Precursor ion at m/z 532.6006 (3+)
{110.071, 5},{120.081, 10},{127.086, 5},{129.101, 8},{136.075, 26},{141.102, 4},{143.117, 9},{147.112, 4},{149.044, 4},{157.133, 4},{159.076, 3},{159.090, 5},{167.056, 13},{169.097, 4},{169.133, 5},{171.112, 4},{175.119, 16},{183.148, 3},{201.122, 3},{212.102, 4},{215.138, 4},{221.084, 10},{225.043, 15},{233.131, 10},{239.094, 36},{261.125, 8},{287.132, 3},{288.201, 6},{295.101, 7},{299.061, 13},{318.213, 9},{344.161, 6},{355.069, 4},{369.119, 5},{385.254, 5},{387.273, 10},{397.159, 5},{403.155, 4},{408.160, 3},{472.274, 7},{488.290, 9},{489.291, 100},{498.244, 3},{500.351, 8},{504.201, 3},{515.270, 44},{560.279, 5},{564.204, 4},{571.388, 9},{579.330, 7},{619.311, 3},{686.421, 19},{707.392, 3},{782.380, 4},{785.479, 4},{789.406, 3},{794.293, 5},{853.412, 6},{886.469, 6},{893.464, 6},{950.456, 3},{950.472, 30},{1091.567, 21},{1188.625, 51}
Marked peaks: 175.12: y1, 288.20: y2, 385.25: y3, 579.33: y5, 707.39: y6, 893.46: y7, 1091.57: y9, 1188.63: y10, 261.13: b2, 408.16: b3, 344.16: b3-64, 233.13: a2, 110.07: Imm-H, 159.09: Imm-W
Match: M(+15.99)LM(+15.99)PPTWQGHPLR
Match confidence: very strong, 99%
Modifications: oxidation on M1 and oxidation on M3 | Molecular formula: C71H110N20O18S2 | Calculated monoisotopic mass: 1594.7748 Da | Error: +3.2 ppm | Matched intensity: 23% | Cleavages seen: 9 of 12 | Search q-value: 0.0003 | Observed mass: 1594.780 Da

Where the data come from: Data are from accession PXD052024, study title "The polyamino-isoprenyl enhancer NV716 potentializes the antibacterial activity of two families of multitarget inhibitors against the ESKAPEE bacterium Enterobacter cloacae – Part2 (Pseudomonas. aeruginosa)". The origin of the sample is Pseudomonas aeruginosa BWHPSA046. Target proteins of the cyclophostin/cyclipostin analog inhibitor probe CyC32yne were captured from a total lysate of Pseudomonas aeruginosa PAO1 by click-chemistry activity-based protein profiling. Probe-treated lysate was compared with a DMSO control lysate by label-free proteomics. Sample details: strain: PAO1; material: total cell lysate; extract: streptavidin enrichment of desthiobiotin-clicked proteins. The digest was prepared with trypsin. Instrument of acquisition: Q Exactive Plus. Processing: isotope clusters collapsed and converted to charge 1; other peaks left as measured.